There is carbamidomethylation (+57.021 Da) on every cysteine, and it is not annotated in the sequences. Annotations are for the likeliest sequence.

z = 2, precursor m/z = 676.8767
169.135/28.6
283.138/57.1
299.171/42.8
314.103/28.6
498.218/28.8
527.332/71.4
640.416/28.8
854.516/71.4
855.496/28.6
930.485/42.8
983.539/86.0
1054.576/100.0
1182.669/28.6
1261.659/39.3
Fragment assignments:
  527.332 y5
  640.416 y6 +I
  854.516 y8 +DV
  983.539 y9 +E
  1054.576 y10 +A
  1182.669 y11 +Q
  299.171 b3 +GLQ
Interpretation: GLQAEDVIAALPR, probability 0.99
Elemental formula: C59H101N17O19
Precursor mass error: -5.3 ppm
Matched intensity: 63%
Bonds covered: 6 of 12
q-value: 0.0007
Order not shown by the fragments: G1-L2, D6-V7, A9-R13

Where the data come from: Peptides were generated by digestion with trypsin. The peptides were measured on Orbitrap Fusion.